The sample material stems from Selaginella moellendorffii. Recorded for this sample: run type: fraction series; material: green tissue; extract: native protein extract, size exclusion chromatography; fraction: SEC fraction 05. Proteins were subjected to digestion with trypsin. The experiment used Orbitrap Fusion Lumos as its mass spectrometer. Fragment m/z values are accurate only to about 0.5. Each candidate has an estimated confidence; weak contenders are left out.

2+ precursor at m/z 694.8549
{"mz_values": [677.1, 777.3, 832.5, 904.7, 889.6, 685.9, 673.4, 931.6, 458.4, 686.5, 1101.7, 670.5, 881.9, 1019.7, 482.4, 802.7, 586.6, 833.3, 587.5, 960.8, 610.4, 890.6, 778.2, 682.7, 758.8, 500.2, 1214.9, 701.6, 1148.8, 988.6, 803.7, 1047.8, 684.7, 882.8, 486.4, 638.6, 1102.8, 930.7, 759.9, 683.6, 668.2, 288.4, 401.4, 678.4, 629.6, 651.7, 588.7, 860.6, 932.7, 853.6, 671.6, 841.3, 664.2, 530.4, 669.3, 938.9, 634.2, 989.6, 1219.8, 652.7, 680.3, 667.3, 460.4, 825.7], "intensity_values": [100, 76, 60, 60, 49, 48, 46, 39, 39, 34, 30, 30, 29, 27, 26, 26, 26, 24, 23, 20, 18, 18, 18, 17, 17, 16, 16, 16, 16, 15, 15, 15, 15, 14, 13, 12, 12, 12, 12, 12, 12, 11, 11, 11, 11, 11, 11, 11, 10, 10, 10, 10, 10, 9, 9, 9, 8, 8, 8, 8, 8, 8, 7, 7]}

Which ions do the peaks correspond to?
[(288.4, "y2"), (458.4, "y4"), (586.6, "y6"), (701.6, "y7"), (802.7, "y8"), (889.6, "y9"), (960.8, "y10"), (1047.8, "y11"), (638.6, "y13^2"), (587.5, "b6"), (860.6, "b9"), (931.6, "b10"), (988.6, "b11"), (1101.7, "b12"), (1214.9, "b13"), (482.4, "b5-H2O"), (670.5, "b7-H2O"), (401.4, "y3 or a4"), (685.9, "p-H2O^2"), (671.6, "b7-H2O 13C"), (803.7, "y8 13C"), (890.6, "y9 13C"), (932.7, "b10 13C"), (989.6, "b11 13C"), (1102.8, "b12 13C")]

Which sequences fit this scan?
(+42.01)-AVESASTDGAGLLR [near certain, 99%]

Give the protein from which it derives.
MSP domain-containing protein (SELMODRAFT_438734, D8QZ23), residues 2 to 15; number of other genes with the same peptide: 1.

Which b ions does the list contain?
b6, b9, b10, b11, b12 and b13.